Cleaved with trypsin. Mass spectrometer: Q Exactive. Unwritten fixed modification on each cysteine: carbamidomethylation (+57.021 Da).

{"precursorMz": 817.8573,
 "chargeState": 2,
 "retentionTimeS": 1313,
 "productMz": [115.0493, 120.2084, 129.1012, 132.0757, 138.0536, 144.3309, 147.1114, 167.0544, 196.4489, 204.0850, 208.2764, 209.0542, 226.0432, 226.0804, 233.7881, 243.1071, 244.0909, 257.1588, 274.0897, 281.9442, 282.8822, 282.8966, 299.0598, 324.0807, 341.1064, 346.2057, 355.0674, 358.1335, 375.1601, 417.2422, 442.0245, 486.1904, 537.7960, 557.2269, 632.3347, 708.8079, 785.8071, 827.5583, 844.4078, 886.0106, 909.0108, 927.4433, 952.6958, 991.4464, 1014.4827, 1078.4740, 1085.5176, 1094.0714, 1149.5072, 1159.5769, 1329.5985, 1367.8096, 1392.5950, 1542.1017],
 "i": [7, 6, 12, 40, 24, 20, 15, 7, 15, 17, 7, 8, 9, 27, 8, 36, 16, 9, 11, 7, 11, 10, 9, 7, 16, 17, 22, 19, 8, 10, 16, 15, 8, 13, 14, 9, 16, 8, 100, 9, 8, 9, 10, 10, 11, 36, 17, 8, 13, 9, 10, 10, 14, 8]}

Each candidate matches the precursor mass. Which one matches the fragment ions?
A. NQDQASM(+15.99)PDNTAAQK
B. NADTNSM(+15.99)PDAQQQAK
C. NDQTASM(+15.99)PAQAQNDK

The answer is A. Matched b and y ions per candidate: 13 for A, 2 for B and 2 for C.

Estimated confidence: 99%
Matched peaks:
147.1114 → y1
346.2057 → y3
417.2422 → y4
632.3347 → y6
844.4078 → y8
991.4464 → y9
1078.4740 → y10
1149.5072 → y11
1392.5950 → y13
243.1071 → b2
358.1335 → b3
486.1904 → b4
557.2269 → b5
129.1012 → y1-H2O
257.1588 → y2-H2O
927.4433 → y9-CH4SO
1014.4827 → y10-CH4SO
1085.5176 → y11-CH4SO
226.0804 → b2-NH3
341.1064 → b3-NH3
244.0909 → QD internal